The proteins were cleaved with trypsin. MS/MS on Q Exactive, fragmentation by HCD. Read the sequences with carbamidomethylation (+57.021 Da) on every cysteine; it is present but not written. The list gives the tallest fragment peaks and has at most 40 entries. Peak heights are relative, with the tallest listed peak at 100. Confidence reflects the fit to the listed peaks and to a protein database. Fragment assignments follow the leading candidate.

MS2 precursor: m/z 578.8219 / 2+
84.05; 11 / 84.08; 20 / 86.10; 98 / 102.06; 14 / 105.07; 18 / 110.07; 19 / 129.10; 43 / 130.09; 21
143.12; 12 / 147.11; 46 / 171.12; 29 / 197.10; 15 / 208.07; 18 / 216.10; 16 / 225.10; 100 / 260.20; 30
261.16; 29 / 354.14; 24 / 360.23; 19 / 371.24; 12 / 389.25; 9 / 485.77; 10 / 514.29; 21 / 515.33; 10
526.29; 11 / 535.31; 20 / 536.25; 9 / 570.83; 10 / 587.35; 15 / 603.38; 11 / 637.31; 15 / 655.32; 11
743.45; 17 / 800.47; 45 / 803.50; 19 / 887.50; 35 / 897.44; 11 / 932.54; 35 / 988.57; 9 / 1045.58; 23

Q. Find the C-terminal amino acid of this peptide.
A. Lysine [K].

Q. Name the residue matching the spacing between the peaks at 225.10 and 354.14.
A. The gap is 129.04, which matches glutamate (E), residue mass 129.04.

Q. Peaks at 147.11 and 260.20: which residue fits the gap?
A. Observed difference: 113.09. Matching residue: leucine or isoleucine (L/I). Residue mass: 113.08.

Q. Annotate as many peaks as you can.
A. [(147.11, "y_1 +K"), (260.20, "y_2 +L"), (389.25, "y_3 +E"), (603.38, "y_5 +TI"), (803.50, "y_7 +TV"), (932.54, "y_8 +E"), (535.31, "y_9++ +H"), (225.10, "b_2 +SH"), (354.14, "b_3 +E"), (897.44, "b_8"), (129.10, "y_1-H2O"), (130.09, "y_1-NH3"), (371.24, "y_3-H2O"), (536.25, "b_5-H2O"), (197.10, "a_2"), (84.05, "immonium E-H2O"), (84.08, "immonium K-NH3"), (86.10, "immonium L/I"), (102.06, "immonium E"), (110.07, "immonium H")]

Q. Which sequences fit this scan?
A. SHETVTIELK - 0.99

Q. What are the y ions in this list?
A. y1, y2, y3, y5, y7, y8 and y9.

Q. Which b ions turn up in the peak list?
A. b2, b3 and b8.

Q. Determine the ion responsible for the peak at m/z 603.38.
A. Assignment for m/z 603.38: y_5, i.e. the last 5 residues (TIELK), charge 1+.

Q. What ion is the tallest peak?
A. Assignment for m/z 225.10: b_2, i.e. the first 2 residues (SH), charge 1+.